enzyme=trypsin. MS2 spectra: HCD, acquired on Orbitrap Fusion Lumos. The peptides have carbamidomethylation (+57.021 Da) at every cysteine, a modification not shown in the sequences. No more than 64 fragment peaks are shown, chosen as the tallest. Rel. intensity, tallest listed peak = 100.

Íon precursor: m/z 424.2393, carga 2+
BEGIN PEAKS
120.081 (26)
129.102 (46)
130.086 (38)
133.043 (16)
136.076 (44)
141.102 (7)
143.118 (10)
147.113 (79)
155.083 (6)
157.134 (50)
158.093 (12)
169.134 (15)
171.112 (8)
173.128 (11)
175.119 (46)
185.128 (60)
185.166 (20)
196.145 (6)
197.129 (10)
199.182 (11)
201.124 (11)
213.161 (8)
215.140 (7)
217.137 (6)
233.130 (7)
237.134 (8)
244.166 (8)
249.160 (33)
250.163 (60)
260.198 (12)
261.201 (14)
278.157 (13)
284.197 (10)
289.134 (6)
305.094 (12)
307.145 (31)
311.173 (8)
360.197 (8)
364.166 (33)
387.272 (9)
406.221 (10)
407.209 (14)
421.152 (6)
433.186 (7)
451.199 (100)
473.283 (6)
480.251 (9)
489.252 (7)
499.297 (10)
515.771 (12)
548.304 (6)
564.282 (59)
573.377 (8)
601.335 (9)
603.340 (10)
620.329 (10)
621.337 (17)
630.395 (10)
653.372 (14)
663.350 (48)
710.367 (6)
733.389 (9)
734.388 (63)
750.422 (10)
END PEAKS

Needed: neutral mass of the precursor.
846.464 Da, the result of (m/z minus 1.00728) times 2.

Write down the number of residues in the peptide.
It contains 8 residues.

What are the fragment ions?
129.102 y1-18 | 130.086 y1-17 | 133.043 immonium C(cam) | 143.118 int(AV-28) | 147.113 y1 | 157.134 a2 | 171.112 int(AV) | 173.128 int(IS-28) | 185.128 b2 | 185.166 int(VI-28) | 201.124 int(IS) | 213.161 int(VI) | 284.197 b3 | 289.134 y2-18 | 305.094 int(SGC) | 307.145 y2 | 364.166 y3 | 433.186 y4-18 | 451.199 y4 | 564.282 y5 | 663.350 y6 | 734.388 y7

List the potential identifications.
IAVISGCK
Match probability: 99%
Lower-ranked matches: none found